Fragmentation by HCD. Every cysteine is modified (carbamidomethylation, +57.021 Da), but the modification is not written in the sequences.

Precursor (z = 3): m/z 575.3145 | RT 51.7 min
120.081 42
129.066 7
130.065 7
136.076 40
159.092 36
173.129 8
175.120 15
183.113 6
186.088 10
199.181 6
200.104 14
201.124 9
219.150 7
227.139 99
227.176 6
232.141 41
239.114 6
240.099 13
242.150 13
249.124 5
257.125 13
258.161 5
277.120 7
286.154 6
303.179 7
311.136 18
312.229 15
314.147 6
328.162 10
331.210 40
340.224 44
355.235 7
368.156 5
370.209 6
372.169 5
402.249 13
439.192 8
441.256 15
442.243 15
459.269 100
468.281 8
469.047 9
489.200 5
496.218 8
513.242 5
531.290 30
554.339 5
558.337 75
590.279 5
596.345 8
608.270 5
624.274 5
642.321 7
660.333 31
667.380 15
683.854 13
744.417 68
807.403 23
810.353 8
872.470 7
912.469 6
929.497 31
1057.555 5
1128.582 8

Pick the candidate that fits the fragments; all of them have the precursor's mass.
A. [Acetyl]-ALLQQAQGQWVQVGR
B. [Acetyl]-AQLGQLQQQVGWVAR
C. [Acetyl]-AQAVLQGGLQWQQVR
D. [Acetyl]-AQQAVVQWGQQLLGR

Answer: A

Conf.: 99%
Labelled peaks: 459.269 y4 | 227.139 b2 | 558.337 y5 | 744.417 y6 | 340.224 b3 | 232.141 y2 | 331.210 y3 | 159.092 W immonium | 929.497 y8 | 312.229 a3 | 442.243 y4-NH3 | 175.120 y1 | 441.256 y4-H2O | 667.380 b6 | 200.104 internal QA | 242.150 internal LQ | 257.125 internal QQ | 328.162 internal QQA | 186.088 internal QG | 596.345 b5 | 468.281 b4 | 872.470 y7 | 355.235 internal LLQ | 199.181 internal LL-CO | 314.147 internal QGQ | 370.209 internal LQQ | 912.469 y8-NH3 | 227.176 internal LL | 286.154 internal WV | 258.161 internal WV-CO | 372.169 internal GQW | 1057.555 y9